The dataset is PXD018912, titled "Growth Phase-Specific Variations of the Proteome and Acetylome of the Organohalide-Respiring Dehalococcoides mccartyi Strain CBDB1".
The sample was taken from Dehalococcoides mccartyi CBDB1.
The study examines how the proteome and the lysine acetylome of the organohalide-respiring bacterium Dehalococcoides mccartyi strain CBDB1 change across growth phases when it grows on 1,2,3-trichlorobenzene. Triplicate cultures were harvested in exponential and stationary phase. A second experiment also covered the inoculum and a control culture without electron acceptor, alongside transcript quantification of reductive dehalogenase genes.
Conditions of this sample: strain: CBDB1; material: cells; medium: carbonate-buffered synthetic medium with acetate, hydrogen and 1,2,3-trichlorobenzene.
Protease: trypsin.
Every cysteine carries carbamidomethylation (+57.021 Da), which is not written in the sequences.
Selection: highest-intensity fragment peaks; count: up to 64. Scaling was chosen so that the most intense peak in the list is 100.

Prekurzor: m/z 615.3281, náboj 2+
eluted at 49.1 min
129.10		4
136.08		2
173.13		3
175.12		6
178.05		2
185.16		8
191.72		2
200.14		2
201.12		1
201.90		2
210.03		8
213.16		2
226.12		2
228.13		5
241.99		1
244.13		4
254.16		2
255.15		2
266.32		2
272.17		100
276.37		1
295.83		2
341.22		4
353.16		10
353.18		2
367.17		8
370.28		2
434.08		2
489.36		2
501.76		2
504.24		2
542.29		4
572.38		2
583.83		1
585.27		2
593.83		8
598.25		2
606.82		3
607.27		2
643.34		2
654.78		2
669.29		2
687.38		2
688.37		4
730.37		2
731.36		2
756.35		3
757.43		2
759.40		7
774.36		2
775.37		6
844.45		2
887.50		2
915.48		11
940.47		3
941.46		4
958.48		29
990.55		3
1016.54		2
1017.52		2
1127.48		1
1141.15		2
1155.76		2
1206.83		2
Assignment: [Carbamyl]-ALDKATSIDPR
Chance of being right: 45%
Other candidates: [Carbamyl]-ALDKATSLDPR (45%)
These differ only by I and L, which have the same mass.
Fragment ions (top candidate):
mz,ion
173.13,int. SI-CO
175.12,y1
200.14,a2
201.12,int. SI
228.13,b2
244.13,int. DK
254.16,y2-H2O
255.15,y2-NH3
272.17,y2
501.76,y9²⁺
542.29,b5
643.34,b6
688.37,y6
730.37,b7
759.40,y7
887.50,y8
940.47,b9-H2O
941.46,b9-NH3
958.48,b9